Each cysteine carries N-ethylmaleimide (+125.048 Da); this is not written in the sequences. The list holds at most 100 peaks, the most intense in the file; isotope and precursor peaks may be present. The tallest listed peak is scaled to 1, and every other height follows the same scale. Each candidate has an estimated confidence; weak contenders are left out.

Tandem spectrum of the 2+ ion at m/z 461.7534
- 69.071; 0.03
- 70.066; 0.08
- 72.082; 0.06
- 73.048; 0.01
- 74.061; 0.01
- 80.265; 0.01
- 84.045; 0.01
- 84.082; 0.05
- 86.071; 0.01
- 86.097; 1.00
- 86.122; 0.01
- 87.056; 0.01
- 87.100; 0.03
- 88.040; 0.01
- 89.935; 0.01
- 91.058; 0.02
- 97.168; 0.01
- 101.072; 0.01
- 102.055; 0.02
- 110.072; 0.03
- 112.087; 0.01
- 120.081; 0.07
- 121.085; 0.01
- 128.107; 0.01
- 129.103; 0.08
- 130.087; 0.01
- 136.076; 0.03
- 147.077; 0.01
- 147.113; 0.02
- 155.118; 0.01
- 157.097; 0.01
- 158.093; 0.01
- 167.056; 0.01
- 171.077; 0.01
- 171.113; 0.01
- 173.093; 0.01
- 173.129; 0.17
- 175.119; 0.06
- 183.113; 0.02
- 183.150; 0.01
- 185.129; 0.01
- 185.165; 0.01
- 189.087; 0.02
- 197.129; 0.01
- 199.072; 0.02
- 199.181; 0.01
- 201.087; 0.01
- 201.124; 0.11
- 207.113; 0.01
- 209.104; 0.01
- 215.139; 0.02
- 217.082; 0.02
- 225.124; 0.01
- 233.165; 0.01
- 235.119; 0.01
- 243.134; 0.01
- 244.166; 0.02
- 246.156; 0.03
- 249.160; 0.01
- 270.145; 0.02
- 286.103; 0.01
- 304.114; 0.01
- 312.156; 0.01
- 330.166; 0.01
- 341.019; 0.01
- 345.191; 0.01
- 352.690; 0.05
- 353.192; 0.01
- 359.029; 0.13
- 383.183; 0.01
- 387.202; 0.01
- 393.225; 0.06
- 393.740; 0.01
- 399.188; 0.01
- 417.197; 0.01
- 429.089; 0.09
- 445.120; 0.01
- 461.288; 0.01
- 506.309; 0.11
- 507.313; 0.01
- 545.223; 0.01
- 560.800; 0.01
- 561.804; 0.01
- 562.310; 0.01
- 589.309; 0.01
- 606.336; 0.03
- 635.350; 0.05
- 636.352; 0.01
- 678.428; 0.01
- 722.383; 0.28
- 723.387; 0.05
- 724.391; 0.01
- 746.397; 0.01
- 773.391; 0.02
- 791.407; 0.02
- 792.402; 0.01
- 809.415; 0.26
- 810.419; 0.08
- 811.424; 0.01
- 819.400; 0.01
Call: ISSELFAR (almost certain, 99%)
Formula: C41H67N11O13
Calculated mass: 921.4920 Da
Share of listed intensity explained: 70%
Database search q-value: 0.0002
Precursor neutral mass: 921.492 Da
Stretches of unproven order: none
Explained peaks:
y1 175.12
y2 246.16
y3 393.23
y4 506.31
y5 635.35
y6 722.38
y7 809.42
b2 201.12
b4 417.20
y1-NH3 158.09
y6-H2O 2+ 352.69
y7-H2O 791.41
b2-H2O 183.11
b3-H2O 270.15
b4-H2O 399.19
a2 173.13
internal-SE-CO 189.09
internal-SE-H2O 199.07
internal-EL-CO 215.14
internal-SE 217.08
internal-EL-H2O 225.12
internal-EL 243.13
internal-SSE-H2O 286.10
internal-SSE 304.11
internal-SEL-H2O 312.16
internal-SEL 330.17
imm E-H2O 84.05
imm L/I 86.10
imm E 102.06
imm R-NH3 112.09
imm F 120.08
imm L/I M+1 87.10
imm F M+1 121.09
y6-H2O 2+ M+1 353.19
y4 M+1 507.31
y5 M+1 636.35
y6 M+1 723.39
y6 M+2 724.39
y7 M+1 810.42
y7 M+2 811.42

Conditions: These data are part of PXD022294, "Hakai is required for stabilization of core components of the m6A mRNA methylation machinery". Sample species: Drosophila melanogaster. Experimental condition: strain: S2R+; material: cells; genotype: control knockdown (lacZ dsRNA). Enzyme used for proteolysis: trypsin. Fragmentation: HCD; instrument: Q Exactive Plus.